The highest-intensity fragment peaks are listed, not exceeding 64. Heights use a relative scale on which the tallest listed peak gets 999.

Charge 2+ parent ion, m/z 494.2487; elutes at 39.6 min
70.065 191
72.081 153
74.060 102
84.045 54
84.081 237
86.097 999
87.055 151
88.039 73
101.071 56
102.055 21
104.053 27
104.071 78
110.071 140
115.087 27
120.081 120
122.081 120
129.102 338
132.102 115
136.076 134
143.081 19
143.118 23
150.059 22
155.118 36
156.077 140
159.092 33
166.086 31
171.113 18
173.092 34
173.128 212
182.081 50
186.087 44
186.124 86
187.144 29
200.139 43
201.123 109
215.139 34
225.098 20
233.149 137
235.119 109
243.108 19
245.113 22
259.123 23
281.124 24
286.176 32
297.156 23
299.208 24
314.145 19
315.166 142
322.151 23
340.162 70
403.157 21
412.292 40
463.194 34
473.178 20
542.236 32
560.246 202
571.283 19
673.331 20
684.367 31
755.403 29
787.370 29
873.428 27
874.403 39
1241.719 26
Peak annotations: y1 +Y (182.081) | y4 +HSG (463.194) | y5 +P (560.246) | y6 +L (673.331) | y7 +N (787.370) | y8 +S (874.403) | b2 +LS (201.123) | b3 +N (315.166) | y5-H2O (542.236) | b3-H2O (297.156) | a2 (173.128) | internal HS (225.098) | internal PH (235.119) | internal PHS (322.151) | Imm-P (70.065) | Imm-L/I (86.097) | Imm-N (87.055) | Imm-H (110.071) | Imm-Y (136.076)
Peptide candidates:
  LSNLPHSGY [almost certain, 99%]
Modifications: none | Chemical formula: C44H66N12O14 | Backbone bonds with an ion: 6 of 8 | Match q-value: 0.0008 | Protein: Matrin-3 (MATR3, P43243) | Protein's organism: Homo sapiens | Neutral mass: 986.483 Da

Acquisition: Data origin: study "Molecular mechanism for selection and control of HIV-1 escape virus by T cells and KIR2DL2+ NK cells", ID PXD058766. The study covers Homo sapiens and Human immunodeficiency virus 1. Protease digestion: not performed. Data acquired on Q Exactive HF.